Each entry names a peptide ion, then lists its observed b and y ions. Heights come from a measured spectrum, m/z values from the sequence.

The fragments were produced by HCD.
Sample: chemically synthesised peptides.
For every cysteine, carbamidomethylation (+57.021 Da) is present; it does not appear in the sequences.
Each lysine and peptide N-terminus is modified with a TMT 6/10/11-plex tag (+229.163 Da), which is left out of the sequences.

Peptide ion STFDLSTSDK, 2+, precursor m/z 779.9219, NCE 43
376.276 (100) (y1)
680.345 (97) (b4)
317.202 (53) (b1)
418.250 (33) (b2)
578.335 (13) (y3)
766.414 (13) (y5)
793.429 (12) (b5)
491.303 (11) (y2)
565.318 (11) (b3)
679.382 (10) (y4)
879.498 (10) (y6)
880.461 (10) (b6)
1183.568 (4) (b9)
994.525 (3) (y7)
981.509 (2) (b7)
1141.594 (2) (y8)
1242.641 (1) (y9)

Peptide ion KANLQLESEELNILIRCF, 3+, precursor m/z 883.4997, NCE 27
628.392 (100) (b7++)
800.951 (91) (b10++)
507.329 (75) (b5++)
563.871 (72) (b6++)
857.493 (61) (b11++)
482.218 (58) (y3)
914.514 (56) (b12++)
971.057 (48) (b13++)
708.386 (42) (y5)
736.430 (40) (b9++)
935.513 (32) (y7)
595.302 (31) (y4)
671.908 (30) (b8++)
1027.599 (29) (b14++)
1084.141 (28) (b15++)
1048.597 (20) (y8)
443.300 (18) (b4++)
821.470 (16) (y6)
1393.714 (15) (y11)
326.117 (13) (y2)
1177.640 (13) (y9)
1162.191 (11) (b16++)
386.758 (10) (b3++)
1306.682 (8) (y10)
1522.757 (7) (y12)
1013.651 (6) (b5)
1635.841 (5) (y13)
772.508 (4) (b3)
885.592 (4) (b4)
329.736 (3) (b2++)
1126.735 (3) (b6)
1255.777 (3) (b7)
166.086 (2) (y1)
294.218 (2) (b1++)
587.428 (2) (b1)

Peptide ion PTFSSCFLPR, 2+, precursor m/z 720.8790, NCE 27
1169.586 (100) (b8)
272.172 (80) (y2)
1056.502 (80) (b7)
175.119 (51) (y1)
866.419 (51) (y7)
909.434 (42) (b6)
1013.487 (42) (y8)
428.271 (38) (b2)
575.339 (35) (b3)
662.371 (22) (b4)
779.387 (20) (y6)
385.256 (18) (y3)
1114.535 (16) (y9)
532.324 (15) (y4)

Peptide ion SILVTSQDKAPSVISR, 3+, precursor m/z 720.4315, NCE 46
317.202 (100) (b1)
543.370 (94) (b3)
430.286 (85) (b2)
175.119 (54) (y1)
642.439 (36) (b4)
658.388 (29) (y6)
729.425 (17) (y7)
262.151 (14) (y2)
543.845 (13) (y8++)
743.486 (11) (b5)
375.235 (8) (y3)
715.935 (8) (b9++)
1073.604 (8) (b8)
1086.683 (8) (y8)
474.303 (7) (y4)
759.428 (6) (y12++)
561.336 (5) (y5)
751.453 (5) (b10++)
601.359 (4) (y9++)
830.518 (4) (b6)
843.496 (3) (b12++)
665.388 (2) (y10++)
958.577 (2) (b7)
1201.710 (2) (y9)
1416.801 (2) (y11)
1517.849 (2) (y12)
708.904 (1) (y11++)
799.980 (1) (b11++)
1616.917 (1) (y13)

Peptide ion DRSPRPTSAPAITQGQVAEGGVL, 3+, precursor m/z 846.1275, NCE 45
683.375 (100) (b11++)
345.197 (65) (b1)
599.331 (32) (b9++)
739.917 (29) (b12++)
647.857 (28) (b10++)
501.298 (24) (b2)
132.102 (21) (y1)
231.170 (20) (y2)
882.981 (19) (b15++)
790.441 (13) (b13++)
563.812 (10) (b8++)
854.471 (9) (b14++)
947.011 (9) (b16++)
421.246 (8) (b5++)
588.330 (8) (b3)
841.484 (8) (b5)
520.296 (5) (b7++)
685.383 (5) (b4)
251.153 (3) (b2++)
772.420 (3) (y8)
996.545 (3) (b17++)
469.772 (2) (b6++)
1365.744 (2) (b11)
294.669 (1) (b3++)

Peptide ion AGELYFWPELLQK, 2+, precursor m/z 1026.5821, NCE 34
956.598 (100) (y6)
910.487 (66) (b6)
763.419 (52) (b5)
1096.567 (46) (b7)
600.355 (43) (b4)
487.271 (41) (b3)
376.276 (33) (y1)
1142.677 (31) (y7)
504.334 (30) (y2)
617.418 (20) (y3)
1289.745 (19) (y8)
730.502 (16) (y4)
301.207 (15) (b1)
1452.809 (11) (y9)
358.229 (7) (b2)
1322.662 (7) (b9)
1565.893 (6) (y10)
859.545 (5) (y5)
1435.746 (5) (b10)
1548.830 (3) (b11)
478.803 (2) (y6++)
1676.889 (2) (b12)
1751.957 (2) (y12)
571.842 (1) (y7++)
1694.936 (1) (y11)

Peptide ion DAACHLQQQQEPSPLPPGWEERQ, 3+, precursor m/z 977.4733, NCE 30
998.469 (100) (y8)
769.865 (93) (b11++)
499.738 (65) (y8++)
1392.691 (62) (y12)
641.314 (51) (b9++)
705.343 (47) (b10++)
513.255 (45) (b7++)
577.285 (39) (b8++)
392.684 (32) (b5++)
784.361 (30) (b5)
897.445 (26) (b6)
901.416 (26) (y7)
647.302 (22) (b4)
1208.606 (22) (y10)
449.226 (21) (b6++)
1025.504 (20) (b7)
966.975 (19) (b15++)
696.849 (16) (y12++)
861.907 (15) (b13++)
432.220 (10) (y3)
1538.722 (10) (b11)
487.271 (9) (b3)
1153.562 (9) (b8)
345.197 (8) (b1)
451.212 (8) (y7++)
804.363 (8) (y6)
1521.733 (8) (y13)
561.263 (7) (y4)
747.342 (7) (y5)
953.458 (7) (y16++)
303.178 (6) (y2)
818.391 (6) (b12++)
1295.638 (6) (y11)
1281.621 (5) (b9)
416.234 (4) (b2)
910.433 (4) (b14++)
1111.553 (4) (y9)
1649.792 (4) (y14)
1409.679 (3) (b10)
147.076 (2) (y1)
604.807 (2) (y10++)
1777.850 (2) (y15)
1905.909 (2) (y16)
1932.943 (1) (b15)

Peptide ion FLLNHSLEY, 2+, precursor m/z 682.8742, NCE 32
471.274 (100) (b6++)
717.450 (86) (b4)
427.758 (55) (b5++)
592.337 (49) (b8++)
603.407 (20) (b3)
527.816 (16) (b7++)
854.509 (12) (b5)
490.323 (11) (b2)
377.239 (5) (b1)
941.541 (5) (b6)
648.299 (4) (y5)
182.081 (2) (y1)
311.124 (2) (y2)

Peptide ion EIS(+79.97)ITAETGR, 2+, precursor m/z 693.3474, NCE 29
333.188 (100) (y3)
359.213 (90) (b1)
175.119 (65) (y1)
747.400 (50) (y7)
634.315 (44) (y6)
472.297 (42) (b2)
533.268 (23) (y5)
462.231 (18) (y4)
232.140 (12) (y2)
1053.507 (11) (b7)

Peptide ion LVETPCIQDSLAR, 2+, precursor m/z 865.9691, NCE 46
343.254 (100) (b1)
446.272 (75) (y4)
175.119 (72) (y1)
571.365 (52) (b3)
442.323 (41) (b2)
672.413 (37) (b4)
246.156 (11) (y2)
929.496 (8) (b6)
359.240 (7) (y3)
561.299 (6) (y5)
1059.525 (5) (y9)
689.358 (3) (y6)
802.442 (3) (y7)
962.472 (2) (y8)
1160.573 (2) (y10)

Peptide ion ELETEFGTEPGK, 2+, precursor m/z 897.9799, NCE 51
359.213 (100) (b1)
601.339 (31) (b3)
472.297 (28) (b2)
530.350 (18) (y3)
376.276 (13) (y1)
433.297 (9) (y2)
702.387 (9) (b4)
831.430 (6) (b5)
659.393 (1) (y4)